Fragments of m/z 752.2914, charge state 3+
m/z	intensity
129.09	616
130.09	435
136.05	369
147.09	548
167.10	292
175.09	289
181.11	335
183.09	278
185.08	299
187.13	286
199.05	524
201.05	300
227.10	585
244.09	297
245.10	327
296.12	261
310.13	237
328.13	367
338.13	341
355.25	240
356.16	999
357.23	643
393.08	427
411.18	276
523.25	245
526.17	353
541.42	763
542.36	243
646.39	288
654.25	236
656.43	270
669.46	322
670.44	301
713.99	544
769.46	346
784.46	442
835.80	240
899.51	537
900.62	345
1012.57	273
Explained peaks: 129.09 y1-18; 147.09 y1; 199.05 a2; 227.10 b2; 244.09 b4^2+; 328.13 a3; 338.13 b3-18 or y9^3+; 356.16 b3; 357.23 y3; 541.42 y5; 542.36 y5 M+1; 669.46 y6; 713.99 y13-98^2+; 784.46 y7; 835.80 y15-98^2+; 899.51 y8; 900.62 y8 M+1; 1012.57 y9
Call: [Ammonia-loss]-QDEMDES[Phospho]DDDLDDKPSPIK
Confidence in the match: firm
Alternatives: none
Modified residues: ammonia loss on the N-terminus and phosphorylation on S7
Elemental formula: C88H136N21O44PS
Calculated monoisotopic mass: 2253.8508 Da
Precursor mass error: +0.7 ppm
Intensity explained: 56%
Bond coverage: 10 of 18
Source protein: Arf-GAP with SH3 domain, ANK repeat and PH domain-containing protein 1 (Asap1, Q9QWY8)
Location: 726-744
Species: Mus musculus
Measured neutral mass: 2253.852 Da
Order not shown by the fragments: Q1-D2, D5-D10, P15-S16, P17-I18

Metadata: Sample organism: Mus musculus. Measurements were performed with Orbitrap Fusion Lumos as the instrument. Fragment tolerance: 0.5 m/z.